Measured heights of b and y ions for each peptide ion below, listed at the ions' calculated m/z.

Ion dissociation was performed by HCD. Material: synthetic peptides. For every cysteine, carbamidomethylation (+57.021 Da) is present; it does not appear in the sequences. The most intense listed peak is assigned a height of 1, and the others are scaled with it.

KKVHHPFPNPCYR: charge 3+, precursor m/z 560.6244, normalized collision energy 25
129.102[0.242] "b2++" | 175.119[0.035] "y1" | 257.197[0.038] "b2" | 298.136[0.031] "y4++" | 315.695[0.128] "b5++" | 356.266[0.025] "b3" | 364.222[0.047] "b6++" | 403.684[0.509] "y6++" | 437.756[1.000] "b7++" | 486.282[0.034] "b8++" |
493.325[0.075] "b4" | 525.745[0.437] "y8++" | 543.304[0.128] "b9++" | 594.274[0.140] "y9++" | 595.266[0.210] "y4" | 630.383[0.343] "b5" | 662.804[0.077] "y10++" | 709.309[0.045] "y5" | 712.338[0.200] "y11++" | 753.377[0.026] "b12++" |
776.385[0.323] "y12++" | 806.361[0.803] "y6" | 874.505[0.155] "b7" | 1050.483[0.109] "y8"

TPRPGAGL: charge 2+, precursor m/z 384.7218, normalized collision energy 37
132.102[1.000] "y1" | 189.123[0.601] "y2" | 199.108[0.051] "b2" | 255.145[0.085] "b5++" | 260.160[0.034] "y3" | 317.182[0.037] "y4" | 334.198[0.047] "y7++" | 355.209[0.209] "b3" | 414.235[0.348] "y5" | 509.283[0.450] "b5" |
570.336[0.277] "y6" | 580.320[0.202] "b6" | 637.342[0.413] "b7" | 667.389[0.711] "y7"

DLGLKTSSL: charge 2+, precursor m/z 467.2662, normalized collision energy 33
132.102[0.330] "y1" | 219.134[0.196] "y2" | 229.118[0.478] "b2" | 286.140[0.342] "b3" | 306.166[0.009] "y3" | 358.203[0.010] "b7++" | 399.224[0.049] "b4" | 401.719[0.006] "b8++" | 407.214[0.053] "y4" | 409.753[0.007] "y8++" |
527.319[0.014] "b5" | 535.309[0.508] "y5" | 628.366[0.054] "b6" | 648.393[0.143] "y6" | 705.414[1.000] "y7" | 715.398[0.056] "b7" | 802.430[0.047] "b8"

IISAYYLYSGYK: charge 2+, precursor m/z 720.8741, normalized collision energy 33
147.113[0.223] "y1" | 227.175[0.573] "b2" | 310.176[0.050] "y2" | 314.207[0.135] "b3" | 367.198[0.146] "y3" | 454.230[0.410] "y4" | 617.293[0.370] "y5" | 664.332[0.040] "y11++" | 711.371[0.049] "b6" | 730.377[0.313] "y6" |
893.440[0.382] "y7" | 1056.504[0.283] "y8" | 1127.541[0.183] "y9" | 1214.573[1.000] "y10" | 1327.657[0.084] "y11"

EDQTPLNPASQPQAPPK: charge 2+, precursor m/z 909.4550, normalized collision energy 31
147.113[0.014] "y1" | 244.166[0.091] "y2" | 245.077[0.033] "b2" | 341.218[0.710] "y3" | 373.135[0.149] "b3" | 412.255[0.101] "y4" | 474.183[0.167] "b4" | 510.777[0.039] "y10++" | 567.799[0.035] "y11++" | 571.236[0.010] "b5" |
637.367[0.467] "y6" | 672.867[0.198] "y13++" | 684.320[0.017] "b6" | 723.391[0.041] "y14++" | 765.425[0.053] "y7" | 798.363[0.044] "b7" | 852.457[0.130] "y8" | 923.495[0.051] "y9" | 1020.547[1.000] "y10" | 1134.590[0.206] "y11" |
1181.543[0.012] "b11" | 1247.674[0.037] "y12" | 1344.727[0.430] "y13" | 1445.775[0.040] "y14"

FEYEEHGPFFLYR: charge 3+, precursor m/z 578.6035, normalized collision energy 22
175.119[0.007] "y1" | 226.137[0.002] "y3++" | 277.118[0.374] "b2" | 299.671[0.007] "y4++" | 338.182[0.015] "y2" | 418.167[0.013] "b6++" | 421.732[0.016] "y6++" | 440.182[0.013] "b3" | 446.677[0.012] "b7++" | 450.242[0.016] "y7++" |
451.266[0.022] "y3" | 495.204[0.003] "b8++" | 518.772[0.034] "y8++" | 568.738[0.009] "b9++" | 569.224[0.010] "b4" | 583.293[0.050] "y9++" | 598.335[0.027] "y4" | 642.272[0.004] "b10++" | 647.814[0.077] "y10++" | 698.267[0.002] "b5" |
698.814[0.002] "b11++" | 729.346[1.000] "y11++" | 745.403[0.010] "y5" | 793.867[0.162] "y12++" | 835.326[0.007] "b6" | 842.456[0.019] "y6" | 892.347[0.005] "b7" | 899.477[0.030] "y7" | 1036.536[0.003] "y8" | 1136.468[0.003] "b9" |
1165.579[0.001] "y9" | 1283.537[0.002] "b10"

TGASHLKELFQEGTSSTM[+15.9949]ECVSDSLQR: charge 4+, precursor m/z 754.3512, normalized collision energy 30
159.076[0.038] "b2" | 175.119[0.167] "y1" | 230.114[0.018] "b3" | 303.178[0.070] "y2" | 348.195[0.012] "b7++" | 416.262[0.048] "y3" | 454.204[0.020] "b5" | 482.729[0.020] "y8++" | 503.294[0.231] "y4" | 529.599[0.011] "b15+++" |
542.793[0.053] "b10++" | 567.289[0.070] "b6" | 606.822[0.042] "b11++" | 618.321[0.224] "y5" | 671.344[0.091] "b12++" | 699.854[0.043] "b13++" | 705.353[1.000] "y6" | 750.378[0.132] "b14++" | 793.894[0.089] "b15++" | 804.421[0.392] "y7" |
837.410[0.050] "b16++" | 887.934[0.078] "b17++" | 937.510[0.061] "b9" | 947.429[0.044] "b26+++" | 964.452[0.207] "y8" | 1025.973[0.110] "b19++" | 1084.579[0.052] "b10" | 1093.494[0.160] "y9"

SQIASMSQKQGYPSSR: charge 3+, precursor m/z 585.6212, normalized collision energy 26
175.119[0.004] "y1" | 216.098[0.508] "b2" | 223.622[0.020] "y4++" | 305.153[0.004] "y5++" | 329.182[0.128] "b3" | 349.183[0.005] "y3" | 400.219[0.032] "b4" | 446.236[0.199] "y4" | 461.741[0.019] "y8++" | 525.770[0.006] "y9++" |
545.271[0.006] "b10++" | 569.286[0.074] "y10++" | 573.782[0.007] "b11++" | 609.299[0.023] "y5" | 618.292[0.008] "b6" | 634.806[0.080] "y11++" | 655.314[0.005] "b12++" | 666.321[0.086] "y6" | 678.322[0.327] "y12++" | 705.324[0.051] "b7" |
713.841[0.862] "y13++" | 770.383[1.000] "y14++" | 794.379[0.068] "y7" | 922.474[0.024] "y8" | 1137.565[0.005] "y10" | 1146.557[0.008] "b11"

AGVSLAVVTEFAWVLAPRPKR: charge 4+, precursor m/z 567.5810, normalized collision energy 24
129.066[0.043] "b2" | 175.119[0.052] "y1" | 228.134[0.124] "b3" | 315.166[0.041] "b4" | 362.732[0.195] "y6++" | 374.901[0.033] "y9+++" | 398.580[0.037] "y10+++" | 419.275[0.155] "y7++" | 428.250[0.078] "b5" | 447.603[0.097] "y11+++" |
468.809[0.233] "y8++" | 499.287[0.158] "b6" | 524.300[0.120] "y13+++" | 557.323[0.104] "y14+++" | 561.848[0.733] "y9++" | 597.367[0.696] "y10++" | 598.356[0.378] "b7" | 614.025[0.053] "y16+++" | 651.719[0.054] "y17+++" | 670.901[0.903] "y11++" |
680.730[0.089] "y18+++" | 697.424[0.104] "b8" | 735.422[0.435] "y12++" | 785.946[1.000] "y13++" | 798.472[0.041] "b9" | 835.480[0.449] "y14++" | 885.015[0.146] "y15++" | 920.533[0.110] "y16++" | 927.515[0.071] "b10" | 1074.583[0.036] "b11"

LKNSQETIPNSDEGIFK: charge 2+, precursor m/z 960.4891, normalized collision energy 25
147.113[0.026] "y1" | 242.186[0.073] "b2" | 294.181[0.116] "y2" | 356.229[0.050] "b3" | 407.265[0.008] "y3" | 443.261[0.014] "b4" | 464.287[0.057] "y4" | 571.320[0.042] "b5" | 593.329[0.114] "y5" | 700.362[0.078] "b6" |
708.356[0.015] "y6" | 757.360[0.007] "b14++" | 795.388[0.020] "y7" | 801.410[0.076] "b7" | 813.902[0.006] "b15++" | 839.900[0.013] "y15++" | 887.436[0.017] "b16++" | 903.947[0.041] "y16++" | 909.431[0.057] "y8" | 914.494[0.531] "b8" |
1006.484[1.000] "y9" | 1011.547[0.018] "b9" | 1119.568[0.086] "y10" | 1125.590[0.011] "b10" | 1220.616[0.100] "y11" | 1327.649[0.051] "b12" | 1349.658[0.078] "y12" | 1456.691[0.017] "b13" | 1477.717[0.017] "y13" | 1513.713[0.008] "b14" |
1564.749[0.045] "y14" | 1626.797[0.036] "b15" | 1678.792[0.054] "y15"

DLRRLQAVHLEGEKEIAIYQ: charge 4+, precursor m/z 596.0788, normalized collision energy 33
147.076[1.000] "y1" | 229.118[0.010] "b2" | 271.164[0.004] "b4++" | 310.140[0.457] "y2" | 327.706[0.002] "b5++" | 363.881[0.017] "b9+++" | 385.219[0.002] "b3" | 391.735[0.005] "b6++" | 401.575[0.005] "b10+++" | 423.224[0.007] "y3" |
427.254[0.013] "b7++" | 444.590[0.028] "b11+++" | 463.597[0.010] "b12+++" | 476.788[0.034] "b8++" | 506.611[0.024] "b13+++" | 541.320[0.004] "b4" | 545.317[0.149] "b9++" | 549.309[0.063] "b14+++" | 592.323[0.185] "b15+++" | 601.859[0.046] "b10++" |
607.345[0.010] "y5" | 630.018[0.121] "b16+++" | 653.697[0.208] "b17+++" | 666.381[0.081] "b11++" | 691.392[0.062] "b18+++" | 694.891[0.021] "b12++" | 759.413[0.117] "b13++" | 823.460[0.057] "b14++" | 887.982[0.053] "b15++" | 944.524[0.023] "b16++" |
980.042[0.027] "b17++" | 1036.584[0.006] "b18++"

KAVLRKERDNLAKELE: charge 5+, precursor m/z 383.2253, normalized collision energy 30
148.060[0.806] "y1" | 200.139[0.173] "b2" | 261.145[0.081] "y2" | 366.224[0.148] "b9+++" | 404.239[0.770] "b10+++" | 441.933[0.169] "b11+++" | 465.612[0.163] "b12+++" | 508.311[0.186] "b13+++" | 518.282[0.498] "y4" | 548.833[0.362] "b9++" |
551.325[0.359] "b14+++" | 589.319[0.215] "y5" | 605.854[0.216] "b10++" | 662.396[0.240] "b11++" | 697.915[1.000] "b12++" | 761.962[0.275] "b13++"